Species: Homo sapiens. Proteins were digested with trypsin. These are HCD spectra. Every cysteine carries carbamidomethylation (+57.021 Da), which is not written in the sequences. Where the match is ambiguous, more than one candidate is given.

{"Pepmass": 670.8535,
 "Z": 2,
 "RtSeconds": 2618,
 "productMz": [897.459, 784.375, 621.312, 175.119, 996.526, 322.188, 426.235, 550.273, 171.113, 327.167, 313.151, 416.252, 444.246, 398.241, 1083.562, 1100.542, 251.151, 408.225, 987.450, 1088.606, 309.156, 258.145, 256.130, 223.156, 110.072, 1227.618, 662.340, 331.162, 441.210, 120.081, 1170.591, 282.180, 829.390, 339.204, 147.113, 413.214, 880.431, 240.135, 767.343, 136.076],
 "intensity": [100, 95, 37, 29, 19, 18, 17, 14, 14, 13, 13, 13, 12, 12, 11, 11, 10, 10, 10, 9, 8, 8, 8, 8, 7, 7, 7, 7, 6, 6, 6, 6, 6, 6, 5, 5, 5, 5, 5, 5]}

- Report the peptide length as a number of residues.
  The peptide has 12 residues.

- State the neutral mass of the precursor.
  The value is 1339.692 Da, the product of (m/z − 1.00728) and 2.

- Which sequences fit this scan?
  LGSSVIYANFNR (confident)

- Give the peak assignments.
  {"y1": 175.12, "y4": 550.27, "y5": 621.31, "y6": 784.38, "y7": 897.46, "y8": 996.53, "y9": 1083.56, "y10": 1170.59, "y11": 1227.62, "b2": 171.11, "b3": 258.15, "b5": 444.25, "y6-NH3": 767.34, "y7-NH3": 880.43, "b3-H2O": 240.14, "b4-H2O": 327.17, "b5-H2O": 426.24, "a5": 416.25, "parent-NH3(2+)": 662.34, "int. GSSV": 331.16, "F immonium": 120.08, "Y immonium": 136.08}

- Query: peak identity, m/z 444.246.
  The peak at m/z 444.246 is b5: the first 5 residues (LGSSV), charge 1+.

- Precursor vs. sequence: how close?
  Theoretical m/z 670.8515; mass error +3.0 ppm.